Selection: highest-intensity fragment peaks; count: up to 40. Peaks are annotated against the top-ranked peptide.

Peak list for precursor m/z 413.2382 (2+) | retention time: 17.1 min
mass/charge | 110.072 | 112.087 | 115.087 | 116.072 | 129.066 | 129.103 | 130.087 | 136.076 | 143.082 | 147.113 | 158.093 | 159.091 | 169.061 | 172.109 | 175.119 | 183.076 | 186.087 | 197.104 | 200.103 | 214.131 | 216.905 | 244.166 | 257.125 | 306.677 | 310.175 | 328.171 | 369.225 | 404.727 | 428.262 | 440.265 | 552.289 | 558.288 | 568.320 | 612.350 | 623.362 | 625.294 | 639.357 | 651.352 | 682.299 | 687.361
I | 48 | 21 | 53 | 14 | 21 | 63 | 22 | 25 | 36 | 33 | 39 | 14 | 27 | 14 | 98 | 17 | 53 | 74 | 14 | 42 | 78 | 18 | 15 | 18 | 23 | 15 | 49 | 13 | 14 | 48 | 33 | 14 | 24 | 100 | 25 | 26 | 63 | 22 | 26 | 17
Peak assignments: 112.087 = immonium R-NH3 | 158.093 = y1-NH3 | 175.119 = y1 | 197.104 = b2-NH3 | 214.131 = b2 | 306.677 = y6++ | 404.727 = precursor-NH3++ | 428.262 = y4 | 552.289 = b6 | 612.350 = y6 | 623.362 = a7 | 651.352 = b7
First choice: GRPSPGVR (high)
Modified residues: none | Calculated monoisotopic mass: 824.4617 Da | Intensity explained: 36% | Bonds covered: 4 of 7 | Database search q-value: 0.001 | From protein: Intercellular adhesion molecule 5 (ICAM5, Q9UMF0) | Location: 694-701 | Order not fixed by the main ion series: G1-R2, P3-S4, P5-G6
Probable second peptide in the scan: GQAQAPPR (2+), giving 186.087 = b2 | 257.125 = b3 | 369.225 = y3 | 440.265 = y4 | 568.320 = y5 | 639.357 = y6

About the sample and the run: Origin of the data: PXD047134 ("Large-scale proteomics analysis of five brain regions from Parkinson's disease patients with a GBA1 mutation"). Sample source (organism): Homo sapiens. Conditions of this sample: material: brain tissue; clinical group: idiopathic Parkinson's disease. Protein digestion was performed with trypsin. Instrument: Q Exactive HF (fragmentation by HCD).